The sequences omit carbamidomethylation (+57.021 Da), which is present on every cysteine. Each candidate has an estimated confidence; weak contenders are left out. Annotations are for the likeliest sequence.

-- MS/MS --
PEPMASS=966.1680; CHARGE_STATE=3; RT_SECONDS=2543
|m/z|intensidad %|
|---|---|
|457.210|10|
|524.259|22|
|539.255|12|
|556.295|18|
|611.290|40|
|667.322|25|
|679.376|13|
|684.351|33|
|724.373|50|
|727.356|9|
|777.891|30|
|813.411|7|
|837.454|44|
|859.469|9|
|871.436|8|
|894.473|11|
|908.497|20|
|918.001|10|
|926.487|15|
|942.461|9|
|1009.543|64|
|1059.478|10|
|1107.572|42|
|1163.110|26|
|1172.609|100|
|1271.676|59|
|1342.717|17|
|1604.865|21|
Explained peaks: 524.259 [y4], 611.290 [y5 +S], 724.373 [y6 +L], 837.454 [y7 +I], 908.497 [y8 +A], 1009.543 [y9 +T], 1172.609 [y10 +Y], 1271.676 [y11 +V], 1342.717 [y12 +A], 556.295 [b5], 684.351 [b6 +Q], 667.322 [b6-NH3], 1107.572 [b11-H2O]
Match: WGVNVQPLSGSPANFAVYTAILSPHDR
Certainty: probable, 90%
Molecular formula: C132H198N36O38
Calculated mass: 2895.4668 Da
Mass error: +5.3 ppm
Matched intensity: 73%
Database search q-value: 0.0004
Observed mass: 2895.482 Da

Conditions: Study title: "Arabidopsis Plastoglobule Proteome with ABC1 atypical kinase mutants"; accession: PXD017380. The origin of the sample is Arabidopsis thaliana. Sample details: strain: Col-0; time: 2.5 weeks growth; medium: soil, 16 hour photoperiod. Proteins were subjected to digestion with trypsin. Instrument of acquisition: Q Exactive.